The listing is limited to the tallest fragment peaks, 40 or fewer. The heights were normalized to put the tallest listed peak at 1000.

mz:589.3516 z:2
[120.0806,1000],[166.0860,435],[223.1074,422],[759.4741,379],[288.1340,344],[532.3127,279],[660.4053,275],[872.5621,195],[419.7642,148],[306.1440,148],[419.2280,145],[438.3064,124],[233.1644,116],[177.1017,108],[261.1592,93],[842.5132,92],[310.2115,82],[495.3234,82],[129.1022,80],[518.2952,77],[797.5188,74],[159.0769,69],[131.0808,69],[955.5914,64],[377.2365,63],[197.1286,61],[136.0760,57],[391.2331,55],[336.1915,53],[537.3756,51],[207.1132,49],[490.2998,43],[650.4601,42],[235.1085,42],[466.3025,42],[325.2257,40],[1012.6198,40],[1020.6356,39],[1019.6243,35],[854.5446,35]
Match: ASFLVKPVLGF (99%)
Molecular formula: C59H92N12O13
Calculated mass: 1176.6907 Da
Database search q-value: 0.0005
Measured neutral mass: 1176.689 Da
Peptide ends: one end was not made by the enzyme
Identified fragments:
y1	166.0860
y2	223.1074
y3	336.1915
y5	532.3127
y6	660.4053
y7	759.4741
y8	872.5621
y9	1019.6243
b2	159.0769
b3	306.1440
b4	419.2280
b5	518.2952
b8	842.5132
b9	955.5914
b10	1012.6198
b3-H2O	288.1340
a2	131.0808
a4	391.2331
a5	490.2998
int PV	197.1286
int SF-CO	207.1132
int FL-CO	233.1644
int SF	235.1085
int FL	261.1592
int PVL	310.2115
int VKP	325.2257
int LVKP	438.3064
imm F	120.0806
y9 13C	1020.6356

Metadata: The sample under study is from Rattus norvegicus. Recorded for this sample: material: decellularized polycaprolactone fiber reinforced biotube. Enzyme used for proteolysis: trypsin. Spectra from Orbitrap Fusion, fragmentation method HCD.